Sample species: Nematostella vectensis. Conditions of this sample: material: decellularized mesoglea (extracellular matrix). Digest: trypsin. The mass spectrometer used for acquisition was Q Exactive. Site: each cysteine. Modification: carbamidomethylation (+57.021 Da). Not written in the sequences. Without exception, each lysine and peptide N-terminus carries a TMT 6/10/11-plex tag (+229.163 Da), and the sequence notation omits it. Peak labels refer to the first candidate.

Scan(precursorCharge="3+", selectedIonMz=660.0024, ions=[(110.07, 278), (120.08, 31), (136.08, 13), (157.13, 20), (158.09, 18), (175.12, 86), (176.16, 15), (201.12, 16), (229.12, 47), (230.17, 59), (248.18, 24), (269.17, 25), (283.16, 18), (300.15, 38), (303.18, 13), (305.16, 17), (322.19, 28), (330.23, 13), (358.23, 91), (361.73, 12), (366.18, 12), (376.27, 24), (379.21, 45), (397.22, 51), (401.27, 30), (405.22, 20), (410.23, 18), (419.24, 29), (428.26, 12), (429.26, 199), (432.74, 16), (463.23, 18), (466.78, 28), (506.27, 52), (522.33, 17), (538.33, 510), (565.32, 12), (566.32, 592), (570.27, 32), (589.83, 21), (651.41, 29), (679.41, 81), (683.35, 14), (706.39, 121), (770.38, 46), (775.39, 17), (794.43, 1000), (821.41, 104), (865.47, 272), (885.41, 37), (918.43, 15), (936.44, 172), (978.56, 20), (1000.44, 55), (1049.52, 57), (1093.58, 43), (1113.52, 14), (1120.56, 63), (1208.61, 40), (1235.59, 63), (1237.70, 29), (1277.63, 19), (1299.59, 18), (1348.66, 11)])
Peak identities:
175.12 → y1
322.19 → y2
570.27 → y4
683.35 → y5
770.38 → y6
885.41 → y7
1000.44 → y8
1113.52 → y9
1299.59 → y11
358.23 → b1
429.26 → b2
566.32 → b3
679.41 → b4
794.43 → b5
865.47 → b6
978.56 → b7
1093.58 → b8
1208.61 → b9
158.09 → y1-NH3
305.16 → y2-NH3
405.22 → y3-CH4SO
506.27 → y4-CH4SO
706.39 → y6-CH4SO
821.41 → y7-CH4SO
936.44 → y8-CH4SO
1049.52 → y9-CH4SO
1120.56 → y10-CH4SO
1235.59 → y11-CH4SO
1277.63 → b10-H2O
330.23 → a1
401.27 → a2
538.33 → a3
651.41 → a4
201.12 → internal-SL
229.12 → internal-LD
300.15 → internal-LDA
366.18 → internal-HLD
110.07 → imm H
120.08 → imm F
230.17 → intact tag
Call: QAHLDALDDSLTM[+15.9949]FR
Confidence in the match: 99%
PTMs: oxidation on M13
Mass error: +1.3 ppm
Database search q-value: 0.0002
Precursor neutral mass: 1976.985 Da